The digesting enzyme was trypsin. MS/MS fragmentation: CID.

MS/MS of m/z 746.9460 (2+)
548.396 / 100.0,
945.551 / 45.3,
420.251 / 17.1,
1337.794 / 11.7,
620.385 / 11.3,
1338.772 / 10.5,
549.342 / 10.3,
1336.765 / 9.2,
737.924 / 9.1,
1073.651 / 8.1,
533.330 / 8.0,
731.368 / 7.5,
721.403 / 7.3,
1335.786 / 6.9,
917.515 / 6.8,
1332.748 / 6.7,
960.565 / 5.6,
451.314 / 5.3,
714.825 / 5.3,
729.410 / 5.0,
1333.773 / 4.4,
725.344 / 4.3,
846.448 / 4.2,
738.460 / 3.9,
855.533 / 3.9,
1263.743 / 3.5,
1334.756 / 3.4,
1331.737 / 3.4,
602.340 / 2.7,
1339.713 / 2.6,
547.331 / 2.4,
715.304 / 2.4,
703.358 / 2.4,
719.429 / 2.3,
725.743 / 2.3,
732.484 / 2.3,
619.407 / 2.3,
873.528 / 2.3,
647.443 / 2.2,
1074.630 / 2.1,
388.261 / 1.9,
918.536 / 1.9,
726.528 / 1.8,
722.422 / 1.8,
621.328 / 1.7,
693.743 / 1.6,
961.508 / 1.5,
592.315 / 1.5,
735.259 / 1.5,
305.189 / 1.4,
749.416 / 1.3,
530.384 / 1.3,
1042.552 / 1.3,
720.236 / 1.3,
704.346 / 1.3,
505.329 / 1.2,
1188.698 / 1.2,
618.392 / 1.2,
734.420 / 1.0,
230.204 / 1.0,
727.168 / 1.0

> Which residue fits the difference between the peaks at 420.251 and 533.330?
The spacing of 113.079 matches leucine or isoleucine (L/I), whose residue mass is 113.084.

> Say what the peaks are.
y1 451.314
y3 647.443
y5 873.528
y6 960.565
y7 1073.651
b1 420.251
b2 533.330
b4 749.416
b5 846.448
b6 945.551
b7 1042.552
y5-H2O 855.533
b3-H2O 602.340
b4-H2O 731.368
a2 505.329
a4 721.403
a6 917.515
prec-H2O²⁺ 737.924
prec-NH3²⁺ 738.460

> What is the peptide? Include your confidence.
1. [TMTpro]-DLSEPVPK[TMTpro] (confident)

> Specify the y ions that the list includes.
y1, y3, y5, y6 and y7.

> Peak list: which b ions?
b1, b2, b4, b5, b6 and b7.